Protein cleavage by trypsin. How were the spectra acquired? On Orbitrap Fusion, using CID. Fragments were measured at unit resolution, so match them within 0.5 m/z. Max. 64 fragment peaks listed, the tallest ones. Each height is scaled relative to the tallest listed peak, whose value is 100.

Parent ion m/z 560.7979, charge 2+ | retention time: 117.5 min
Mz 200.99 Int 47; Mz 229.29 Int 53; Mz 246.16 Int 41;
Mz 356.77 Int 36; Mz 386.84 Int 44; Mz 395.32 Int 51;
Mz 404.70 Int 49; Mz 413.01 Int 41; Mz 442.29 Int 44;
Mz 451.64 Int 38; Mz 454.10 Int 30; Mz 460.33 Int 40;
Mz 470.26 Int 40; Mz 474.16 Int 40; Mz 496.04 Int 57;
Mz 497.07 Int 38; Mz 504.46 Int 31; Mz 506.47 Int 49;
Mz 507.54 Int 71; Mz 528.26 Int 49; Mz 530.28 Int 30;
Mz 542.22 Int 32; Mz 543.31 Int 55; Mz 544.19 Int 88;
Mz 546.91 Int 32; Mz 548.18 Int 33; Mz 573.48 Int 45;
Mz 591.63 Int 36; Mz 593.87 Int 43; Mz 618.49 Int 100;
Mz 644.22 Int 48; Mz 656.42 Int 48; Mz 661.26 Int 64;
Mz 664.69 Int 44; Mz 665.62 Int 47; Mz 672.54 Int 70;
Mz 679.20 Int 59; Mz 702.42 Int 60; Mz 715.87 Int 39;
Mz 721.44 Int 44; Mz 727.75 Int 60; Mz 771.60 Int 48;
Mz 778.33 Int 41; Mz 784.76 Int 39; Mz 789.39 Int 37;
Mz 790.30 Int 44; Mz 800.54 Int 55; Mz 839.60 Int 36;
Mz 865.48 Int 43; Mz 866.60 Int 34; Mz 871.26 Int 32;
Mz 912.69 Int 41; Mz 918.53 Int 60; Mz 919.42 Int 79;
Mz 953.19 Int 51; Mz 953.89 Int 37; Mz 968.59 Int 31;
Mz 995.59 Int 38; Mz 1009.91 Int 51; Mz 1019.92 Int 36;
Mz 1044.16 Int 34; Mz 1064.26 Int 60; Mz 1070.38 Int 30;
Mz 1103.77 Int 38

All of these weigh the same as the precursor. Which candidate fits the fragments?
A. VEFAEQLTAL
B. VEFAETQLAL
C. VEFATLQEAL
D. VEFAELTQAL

C (VEFATLQEAL). The number of matched b and y ions is 2 for A, 2 for B, 7 for C and 3 for D.

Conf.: secure
Interpreted peaks:
- 460.33: y4
- 573.48: y5
- 229.29: b2
- 661.26: b6
- 789.39: b7
- 918.53: b8